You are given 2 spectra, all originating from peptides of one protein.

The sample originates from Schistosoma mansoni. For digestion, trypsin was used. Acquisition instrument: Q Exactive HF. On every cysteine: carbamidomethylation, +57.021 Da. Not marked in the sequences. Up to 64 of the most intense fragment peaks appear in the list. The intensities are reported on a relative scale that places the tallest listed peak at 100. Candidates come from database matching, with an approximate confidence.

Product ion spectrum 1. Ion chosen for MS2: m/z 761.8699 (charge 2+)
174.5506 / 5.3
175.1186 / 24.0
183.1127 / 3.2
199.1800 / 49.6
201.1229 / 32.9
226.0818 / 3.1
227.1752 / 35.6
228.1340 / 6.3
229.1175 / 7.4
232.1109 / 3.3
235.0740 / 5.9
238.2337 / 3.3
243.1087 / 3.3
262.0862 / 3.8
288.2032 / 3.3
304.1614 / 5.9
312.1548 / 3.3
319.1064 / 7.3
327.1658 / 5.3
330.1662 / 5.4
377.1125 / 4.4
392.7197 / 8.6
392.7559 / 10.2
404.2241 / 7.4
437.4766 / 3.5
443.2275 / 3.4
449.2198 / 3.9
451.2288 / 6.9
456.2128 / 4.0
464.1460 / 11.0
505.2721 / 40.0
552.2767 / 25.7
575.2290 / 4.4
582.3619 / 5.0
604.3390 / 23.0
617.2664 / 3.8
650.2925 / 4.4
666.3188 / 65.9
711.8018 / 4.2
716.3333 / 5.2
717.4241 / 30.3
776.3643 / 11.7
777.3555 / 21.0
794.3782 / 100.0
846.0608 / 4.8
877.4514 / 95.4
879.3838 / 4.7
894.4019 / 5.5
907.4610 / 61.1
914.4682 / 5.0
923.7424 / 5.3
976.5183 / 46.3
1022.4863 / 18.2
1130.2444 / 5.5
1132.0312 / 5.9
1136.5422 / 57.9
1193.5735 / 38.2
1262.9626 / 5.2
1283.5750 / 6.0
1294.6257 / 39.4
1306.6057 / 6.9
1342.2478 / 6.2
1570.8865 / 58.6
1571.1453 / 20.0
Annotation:
| m/z | ion |
|---|---|
| 175.1186 | y1 |
| 201.1229 | a2 |
| 229.1175 | b2 |
| 312.1548 | b3-H2O |
| 319.1064 | internal TGC |
| 330.1662 | b3 |
| 404.2241 | y4 |
| 505.2721 | y5 |
| 604.3390 | y6 |
| 717.4241 | y7 |
| 877.4514 | y8 |
| 976.5183 | y9 |
| 1136.5422 | y10 |
| 1193.5735 | y11 |
| 1294.6257 | y12 |
ID: DITGCVCLVTGATR
Probability: 99%
Another precursor seems to contribute: IILNQSNMSM[Oxidation]NDIQNTFER, 3+, precursor 762.03. Ions: b2 227.1752, y2 304.1614, y3 451.2288, y4 552.2767, b5 582.3619, y5 666.3188, y6 794.3782, y7 907.4610, b8 914.4682, y8 1022.4863

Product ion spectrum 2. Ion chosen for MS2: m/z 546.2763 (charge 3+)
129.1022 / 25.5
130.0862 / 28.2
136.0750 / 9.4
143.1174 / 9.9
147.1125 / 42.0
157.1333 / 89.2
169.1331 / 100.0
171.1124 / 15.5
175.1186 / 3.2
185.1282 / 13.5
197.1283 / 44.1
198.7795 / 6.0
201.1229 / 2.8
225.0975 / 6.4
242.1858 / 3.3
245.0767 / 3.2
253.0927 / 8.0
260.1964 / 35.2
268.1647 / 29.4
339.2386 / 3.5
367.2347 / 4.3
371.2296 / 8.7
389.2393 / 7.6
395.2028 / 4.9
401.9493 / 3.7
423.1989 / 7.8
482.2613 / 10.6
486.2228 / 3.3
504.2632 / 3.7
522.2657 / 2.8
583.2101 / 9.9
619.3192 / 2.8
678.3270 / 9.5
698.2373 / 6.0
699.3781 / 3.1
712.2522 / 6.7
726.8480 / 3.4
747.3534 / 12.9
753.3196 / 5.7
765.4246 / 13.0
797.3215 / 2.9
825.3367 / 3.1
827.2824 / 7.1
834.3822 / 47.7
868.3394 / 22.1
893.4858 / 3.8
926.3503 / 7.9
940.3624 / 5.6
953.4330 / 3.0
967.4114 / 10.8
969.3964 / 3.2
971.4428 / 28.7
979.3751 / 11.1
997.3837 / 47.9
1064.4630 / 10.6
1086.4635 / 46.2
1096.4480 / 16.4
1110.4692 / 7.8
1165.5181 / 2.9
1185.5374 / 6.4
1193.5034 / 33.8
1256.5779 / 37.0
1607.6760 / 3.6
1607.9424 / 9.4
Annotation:
| m/z | ion |
|---|---|
| 129.1022 | y1-H2O |
| 130.0862 | y1-NH3 |
| 143.1174 | internal VA-CO |
| 147.1125 | y1 |
| 157.1333 | a2 |
| 169.1331 | internal PV-CO |
| 171.1124 | internal VA |
| 185.1282 | b2 |
| 197.1283 | internal PV |
| 225.0975 | internal HS |
| 242.1858 | y2-H2O |
| 245.0767 | internal ED |
| 253.0927 | internal DH |
| 260.1964 | y2 |
| 268.1647 | internal PVA |
| 367.2347 | internal PVAV |
| 371.2296 | y3-H2O |
| 389.2393 | y3 |
| 423.1989 | internal AVDH |
| 482.2613 | internal PVAVD |
| 486.2228 | y8++ |
| 504.2632 | y4 |
| 619.3192 | internal PVAVDH |
| 678.3270 | y12++ |
| 726.8480 | y13++ |
| 747.3534 | y6 |
| 834.3822 | y7 |
| 953.4330 | y8-H2O |
| 971.4428 | y8 |
| 1086.4635 | y9 |
| 1185.5374 | y10 |
| 1256.5779 | y11 |
ID: AIPVAVDHSNEDEIK
Probability: 99%

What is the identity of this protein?
Dehydrogenase/reductase SDR family member 1 (A0A5K4F1L1).

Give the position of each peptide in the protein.
DITGCVCLVTGATR (3-16), AIPVAVDHSNEDEIK (65-79).

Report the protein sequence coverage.
Coverage: 29 of 326 residues, 9%.